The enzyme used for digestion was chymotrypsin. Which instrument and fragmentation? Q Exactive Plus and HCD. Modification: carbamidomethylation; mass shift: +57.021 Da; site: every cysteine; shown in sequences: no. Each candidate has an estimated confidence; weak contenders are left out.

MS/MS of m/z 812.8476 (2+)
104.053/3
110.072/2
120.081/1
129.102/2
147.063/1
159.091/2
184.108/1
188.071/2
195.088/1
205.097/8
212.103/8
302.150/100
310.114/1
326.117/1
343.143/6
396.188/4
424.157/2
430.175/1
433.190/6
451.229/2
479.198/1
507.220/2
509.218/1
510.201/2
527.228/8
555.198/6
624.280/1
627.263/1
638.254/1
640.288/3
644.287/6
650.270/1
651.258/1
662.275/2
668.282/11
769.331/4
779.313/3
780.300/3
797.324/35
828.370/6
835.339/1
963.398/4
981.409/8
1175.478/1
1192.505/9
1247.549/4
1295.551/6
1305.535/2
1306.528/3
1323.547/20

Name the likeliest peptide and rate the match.
HGDNMLEPSPNMPW [99%]

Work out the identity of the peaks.
205.097 y1
302.150 y2
433.190 y3
644.287 y5
828.370 y7
195.088 b2
310.114 b3
424.157 b4
555.198 b5
668.282 b6
797.324 b7
981.409 b9
1192.505 b11
1323.547 b12
662.275 b12^2
627.263 y5-NH3
650.270 b6-H2O
651.258 b6-NH3
779.313 b7-H2O
780.300 b7-NH3
963.398 b9-H2O
1175.478 b11-NH3
1305.535 b12-H2O
1306.528 b12-NH3
640.288 a6
769.331 a7
1295.551 a12
184.108 int. PN-CO
212.103 int. PN
343.143 int. PNM
396.188 int. PSPN
430.175 int. SPNM
527.228 int. PSPNM
624.280 int. PSPNMP
104.053 M immonium
110.072 H immonium
159.091 W immonium